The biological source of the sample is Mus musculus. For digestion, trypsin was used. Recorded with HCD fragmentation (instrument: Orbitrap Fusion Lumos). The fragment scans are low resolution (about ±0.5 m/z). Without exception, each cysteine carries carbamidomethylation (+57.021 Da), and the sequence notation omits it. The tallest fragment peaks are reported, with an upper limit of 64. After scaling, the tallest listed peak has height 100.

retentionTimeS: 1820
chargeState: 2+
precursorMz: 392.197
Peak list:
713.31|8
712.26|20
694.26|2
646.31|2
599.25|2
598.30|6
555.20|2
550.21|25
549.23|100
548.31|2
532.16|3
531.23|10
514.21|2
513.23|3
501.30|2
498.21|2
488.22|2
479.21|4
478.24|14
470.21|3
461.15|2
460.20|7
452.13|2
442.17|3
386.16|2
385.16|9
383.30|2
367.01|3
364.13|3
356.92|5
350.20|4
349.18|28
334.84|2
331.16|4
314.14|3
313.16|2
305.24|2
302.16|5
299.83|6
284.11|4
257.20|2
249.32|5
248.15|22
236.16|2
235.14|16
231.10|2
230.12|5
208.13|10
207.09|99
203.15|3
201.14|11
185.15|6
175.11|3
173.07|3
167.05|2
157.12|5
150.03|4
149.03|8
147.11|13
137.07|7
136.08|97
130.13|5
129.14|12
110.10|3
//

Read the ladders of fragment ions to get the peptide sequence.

The precursor's neutral mass is 782.379 Da, given m/z 392.197 and charge 2+.

Reading from the C-terminal end, the y series starts at water plus a proton (19.018):
y1 147.11: +128.09 = K/Q
y2 248.15: +101.04 = T
y3 349.18: +101.03 = T
y4 478.24: +129.06 = E
y5 549.23: +70.99 = A
y6 712.26: +163.03 = Y
How far from the last y ion to MH+? 71.13 = A

The sequence assigned to this spectrum is AYAETTK, and its computed mass is 782.381 Da. Caveat: nothing in these steps tells K from Q.

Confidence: near certain, 99%
Labelled peaks: 129.14 [y1-H2O]; 136.08 [immonium Y]; 147.11 [y1]; 207.09 [a2]; 230.12 [y2-H2O]; 235.14 [b2]; 248.15 [y2]; 331.16 [y3-H2O]; 349.18 [y3]; 350.20 [y3 M+1]; 460.20 [y4-H2O]; 478.24 [y4]; 479.21 [y4 M+1]; 531.23 [y5-H2O]; 549.23 [y5]; 550.21 [y5 M+1]; 712.26 [y6]; 713.31 [y6 M+1]